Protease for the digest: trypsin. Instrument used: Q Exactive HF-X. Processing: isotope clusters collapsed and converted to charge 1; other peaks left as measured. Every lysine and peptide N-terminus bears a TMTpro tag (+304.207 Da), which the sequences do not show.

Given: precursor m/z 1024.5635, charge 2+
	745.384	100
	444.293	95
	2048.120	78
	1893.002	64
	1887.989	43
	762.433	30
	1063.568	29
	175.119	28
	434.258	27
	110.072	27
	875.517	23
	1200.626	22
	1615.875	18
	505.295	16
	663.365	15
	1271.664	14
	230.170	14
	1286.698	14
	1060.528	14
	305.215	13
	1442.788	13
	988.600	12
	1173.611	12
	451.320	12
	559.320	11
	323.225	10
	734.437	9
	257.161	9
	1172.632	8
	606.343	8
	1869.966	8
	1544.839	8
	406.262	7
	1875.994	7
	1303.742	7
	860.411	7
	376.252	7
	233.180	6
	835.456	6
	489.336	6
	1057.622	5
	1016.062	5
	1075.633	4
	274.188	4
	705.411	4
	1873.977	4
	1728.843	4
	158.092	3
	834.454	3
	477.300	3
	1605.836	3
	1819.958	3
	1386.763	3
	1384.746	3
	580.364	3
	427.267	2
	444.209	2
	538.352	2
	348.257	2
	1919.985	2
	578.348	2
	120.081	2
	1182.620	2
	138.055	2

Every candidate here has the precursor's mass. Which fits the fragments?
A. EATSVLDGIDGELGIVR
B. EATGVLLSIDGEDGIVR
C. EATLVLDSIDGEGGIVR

Answer: B
The number of matched b and y ions is 8 for A, 19 for B and 8 for C.

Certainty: 99%
Matched peaks:
- 158.092: y1-NH3
- 175.119: y1
- 257.161: y2-NH3
- 274.188: y2
- 305.215: tag ion
- 406.262: a1
- 427.267: y4-NH3
- 434.258: b1
- 444.293: y4
- 477.300: a2
- 505.295: b2
- 559.320: y5
- 578.348: a3
- 606.343: b3
- 663.365: b4
- 734.437: a5
- 745.384: y7
- 762.433: b5
- 860.411: y8
- 875.517: b6
- 988.600: b7
- 1057.622: b8-H2O
- 1060.528: y10
- 1075.633: b8
- 1173.611: y11
- 1286.698: y12
- 1303.742: b10
- 1442.788: y14
- 2048.120: precursor